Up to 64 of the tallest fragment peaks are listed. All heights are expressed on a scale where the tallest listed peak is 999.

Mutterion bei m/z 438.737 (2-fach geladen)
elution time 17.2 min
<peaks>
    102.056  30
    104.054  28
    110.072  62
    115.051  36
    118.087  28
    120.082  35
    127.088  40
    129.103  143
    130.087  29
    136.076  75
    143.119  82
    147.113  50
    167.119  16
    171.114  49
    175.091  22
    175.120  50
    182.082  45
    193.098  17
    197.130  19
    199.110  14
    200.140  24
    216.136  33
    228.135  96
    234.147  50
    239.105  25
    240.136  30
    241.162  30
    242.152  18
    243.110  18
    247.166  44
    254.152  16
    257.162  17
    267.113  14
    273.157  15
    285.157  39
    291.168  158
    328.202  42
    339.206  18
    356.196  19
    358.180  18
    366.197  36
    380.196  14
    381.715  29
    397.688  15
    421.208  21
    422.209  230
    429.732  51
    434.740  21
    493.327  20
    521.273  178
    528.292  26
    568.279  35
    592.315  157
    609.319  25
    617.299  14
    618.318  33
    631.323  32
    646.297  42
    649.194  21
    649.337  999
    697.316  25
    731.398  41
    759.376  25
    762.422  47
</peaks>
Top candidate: GGLGAVMGSK
Certainty: 0.99
Formula: C36H65N11O12S
Cleavages seen: 8 of 9
Protein: Aldehyde:ferredoxin oxidoreductase (SAMN02745219_01163, A0A1M6EA57)
Neutral mass: 875.459 Da
Peak assignments: 104.054 [imm M]; 115.051 [b2]; 129.103 [y1-H2O]; 130.087 [y1-NH3]; 143.119 [internal GL-CO]; 147.113 [y1]; 171.114 [internal GL]; 200.140 [a3]; 216.136 [y2-H2O]; 228.135 [b3]; 234.147 [y2]; 242.152 [internal LGA]; 257.162 [a4]; 273.157 [y3-H2O]; 285.157 [b4]; 291.168 [y3]; 328.202 [a5]; 356.196 [b5]; 381.715 [y8^2]; 422.209 [y4]; 429.732 [prec-H2O^2]; 521.273 [y5]; 592.315 [y6]; 631.323 [y7-H2O]; 649.337 [y7]; 762.422 [y8]

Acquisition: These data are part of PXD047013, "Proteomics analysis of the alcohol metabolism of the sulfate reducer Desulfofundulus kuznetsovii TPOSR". Species sampled: Desulfofundulus sp. TPOSR. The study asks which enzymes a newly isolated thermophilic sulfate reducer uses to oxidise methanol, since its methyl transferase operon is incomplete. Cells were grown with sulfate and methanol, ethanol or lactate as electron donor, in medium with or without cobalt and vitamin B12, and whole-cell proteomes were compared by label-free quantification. Recorded for this sample: strain: TPOSR (DSM 110707); genome: GCF_011393055.1; material: cells; time: mid-exponential phase. The peptides result from digestion with trypsin. The spectra come from Orbitrap Exploris 480, and fragmentation was by HCD.